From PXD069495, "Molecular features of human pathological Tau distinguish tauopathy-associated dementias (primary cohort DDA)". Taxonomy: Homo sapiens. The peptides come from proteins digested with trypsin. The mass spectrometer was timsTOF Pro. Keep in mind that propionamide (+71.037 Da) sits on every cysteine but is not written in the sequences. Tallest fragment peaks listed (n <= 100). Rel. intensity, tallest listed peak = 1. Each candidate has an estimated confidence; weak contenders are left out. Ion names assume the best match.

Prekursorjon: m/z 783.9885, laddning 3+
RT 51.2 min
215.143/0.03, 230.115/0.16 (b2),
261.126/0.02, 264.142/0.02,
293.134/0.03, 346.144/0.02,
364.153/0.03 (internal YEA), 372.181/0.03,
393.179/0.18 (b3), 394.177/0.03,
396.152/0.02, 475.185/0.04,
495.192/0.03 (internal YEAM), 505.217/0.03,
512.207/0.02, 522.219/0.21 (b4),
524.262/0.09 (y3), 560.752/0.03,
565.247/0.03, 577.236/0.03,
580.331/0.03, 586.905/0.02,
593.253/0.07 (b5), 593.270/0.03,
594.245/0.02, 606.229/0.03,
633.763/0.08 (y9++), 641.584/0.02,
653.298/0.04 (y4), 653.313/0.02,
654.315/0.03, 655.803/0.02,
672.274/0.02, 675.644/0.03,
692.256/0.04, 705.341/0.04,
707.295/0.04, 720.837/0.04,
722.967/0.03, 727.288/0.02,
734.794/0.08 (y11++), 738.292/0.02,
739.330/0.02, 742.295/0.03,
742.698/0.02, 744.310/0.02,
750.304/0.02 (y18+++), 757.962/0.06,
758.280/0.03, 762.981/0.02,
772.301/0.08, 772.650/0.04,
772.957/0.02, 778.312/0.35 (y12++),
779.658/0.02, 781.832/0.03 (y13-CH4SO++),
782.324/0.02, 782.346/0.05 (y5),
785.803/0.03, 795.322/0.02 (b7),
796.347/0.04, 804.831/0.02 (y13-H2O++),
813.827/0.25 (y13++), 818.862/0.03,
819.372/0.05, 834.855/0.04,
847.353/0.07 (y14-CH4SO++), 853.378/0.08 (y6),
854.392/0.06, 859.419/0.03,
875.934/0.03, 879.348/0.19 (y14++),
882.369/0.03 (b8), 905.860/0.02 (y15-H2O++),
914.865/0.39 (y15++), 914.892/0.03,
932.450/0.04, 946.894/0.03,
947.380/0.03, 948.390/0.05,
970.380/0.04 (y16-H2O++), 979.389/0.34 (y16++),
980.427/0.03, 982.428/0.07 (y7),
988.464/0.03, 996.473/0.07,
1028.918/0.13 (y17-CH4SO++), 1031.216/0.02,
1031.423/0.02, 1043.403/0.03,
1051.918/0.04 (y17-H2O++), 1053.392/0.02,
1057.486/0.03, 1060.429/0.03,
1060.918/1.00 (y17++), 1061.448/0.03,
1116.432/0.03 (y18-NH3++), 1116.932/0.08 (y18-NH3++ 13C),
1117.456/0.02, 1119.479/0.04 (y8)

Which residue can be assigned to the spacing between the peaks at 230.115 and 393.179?
They sit 163.064 apart, and that matches tyrosine (Y) (residue mass 163.063).

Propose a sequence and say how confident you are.
TQYEAMASSN[Deamidated]M[Oxidation]HEAEEWYR - 95%